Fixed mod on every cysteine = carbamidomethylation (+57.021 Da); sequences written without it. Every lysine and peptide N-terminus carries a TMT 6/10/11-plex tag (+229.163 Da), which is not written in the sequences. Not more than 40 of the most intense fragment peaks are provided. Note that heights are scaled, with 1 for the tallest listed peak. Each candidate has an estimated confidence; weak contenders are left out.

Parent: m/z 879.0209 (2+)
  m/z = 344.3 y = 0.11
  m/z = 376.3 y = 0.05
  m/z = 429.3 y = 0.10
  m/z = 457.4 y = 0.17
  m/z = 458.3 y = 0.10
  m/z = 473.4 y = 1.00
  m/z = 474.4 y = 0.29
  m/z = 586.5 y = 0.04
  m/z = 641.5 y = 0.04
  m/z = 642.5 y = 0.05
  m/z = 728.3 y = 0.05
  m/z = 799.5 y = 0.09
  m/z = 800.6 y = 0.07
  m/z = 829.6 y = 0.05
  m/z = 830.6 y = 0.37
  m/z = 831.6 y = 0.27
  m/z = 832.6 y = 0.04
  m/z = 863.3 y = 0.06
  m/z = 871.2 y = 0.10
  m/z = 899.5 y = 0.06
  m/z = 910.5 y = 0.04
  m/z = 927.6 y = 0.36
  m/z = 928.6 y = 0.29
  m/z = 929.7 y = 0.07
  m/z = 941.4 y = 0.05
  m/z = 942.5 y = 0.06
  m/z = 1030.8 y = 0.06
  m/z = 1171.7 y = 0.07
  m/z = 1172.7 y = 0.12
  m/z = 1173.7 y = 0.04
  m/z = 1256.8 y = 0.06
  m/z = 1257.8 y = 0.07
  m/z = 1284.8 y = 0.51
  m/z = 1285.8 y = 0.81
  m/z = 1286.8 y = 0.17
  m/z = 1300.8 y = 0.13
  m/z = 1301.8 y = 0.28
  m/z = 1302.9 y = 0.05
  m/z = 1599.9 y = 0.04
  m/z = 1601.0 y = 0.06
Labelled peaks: 344.3 = b1 | 376.3 = y1 | 429.3 = a2 | 457.4 = b2 | 473.4 = y2 | 474.4 = y2 isotope | 586.5 = y3 | 641.5 = b4 | 799.5 = b6 | 830.6 = y5 | 899.5 = a7 | 910.5 = b7-NH3 | 927.6 = b7 | 1171.7 = b9 | 1256.8 = a10 | 1284.8 = b10 | 1300.8 = y10
ID: NLPSSAQPFIPK
Estimated confidence: very high
Close rivals: none close
Chemical formula: C76[13C]8H135N17[15N]2O21; Theoretical neutral mass: 1756.0289 Da; Precursor error: -0.9 ppm; Cleavages seen: 8 of 11; Protein: Regulation of nuclear pre-mRNA domain-containing protein 2 (RPRD2, Q5VT52); Location: 577-588; Species: Homo sapiens

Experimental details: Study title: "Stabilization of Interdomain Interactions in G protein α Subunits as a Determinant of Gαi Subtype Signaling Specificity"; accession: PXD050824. Organism(s): Homo sapiens. Proximity-labeling proteomics compared the interaction partners of the closely related G protein subunits Gαi1 and Gαi2 to explain why Gαi1 engages targets such as PDZ-RhoGEF more strongly. Labeled proteins were digested on bead, multiplexed with TMT 11-plex and fractionated, so each run mixes all conditions. Protein cleavage by trypsin. Spectra were acquired by CID fragmentation; the instrument was Orbitrap Fusion. Low-resolution MS/MS; allow 0.5 m/z on fragment masses.